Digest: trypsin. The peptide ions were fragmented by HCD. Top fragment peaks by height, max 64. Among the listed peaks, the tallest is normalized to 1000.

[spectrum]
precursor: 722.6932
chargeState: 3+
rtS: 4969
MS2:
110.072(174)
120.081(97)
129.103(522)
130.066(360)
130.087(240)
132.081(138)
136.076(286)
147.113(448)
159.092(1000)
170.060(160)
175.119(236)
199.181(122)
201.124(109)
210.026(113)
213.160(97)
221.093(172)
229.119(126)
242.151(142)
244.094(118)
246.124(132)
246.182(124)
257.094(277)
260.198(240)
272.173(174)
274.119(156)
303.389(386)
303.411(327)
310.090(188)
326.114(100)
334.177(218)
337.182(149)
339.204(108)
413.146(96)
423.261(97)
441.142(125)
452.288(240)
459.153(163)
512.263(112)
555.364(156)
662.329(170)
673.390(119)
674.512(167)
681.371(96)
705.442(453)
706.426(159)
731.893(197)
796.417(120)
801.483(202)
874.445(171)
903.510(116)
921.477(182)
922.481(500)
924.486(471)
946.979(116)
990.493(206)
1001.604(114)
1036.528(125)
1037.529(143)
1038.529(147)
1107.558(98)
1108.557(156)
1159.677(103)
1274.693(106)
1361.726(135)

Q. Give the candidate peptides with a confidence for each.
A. WSSDVETSDGTSIKQEGVLK
Reliability: 99%
Competing matches: n/a

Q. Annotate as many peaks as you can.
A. immonium W 159.092, y1-H2O 129.103, y1 147.113, y2 260.198, y1-NH3 130.087, y19^2+ 990.493, y7 801.483, y14^2+ 731.893, b2 274.119, y13 1361.726, a2 246.124, y15^2+ 796.417, y6 673.390, y18^2+ 946.979, y9 1001.604, y12 1274.693, y11 1159.677, y13^2+ 681.371

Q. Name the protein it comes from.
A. Larval cuticle protein 65Ab1 (Lcp65Ab1, C0HL62), residues 35 to 54 (not unique: other genes encoding it, 1).

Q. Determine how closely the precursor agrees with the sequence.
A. From the calculated m/z, 722.6902, an error of +4.1 ppm follows.

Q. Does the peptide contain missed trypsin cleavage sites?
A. The count is 1, after K14.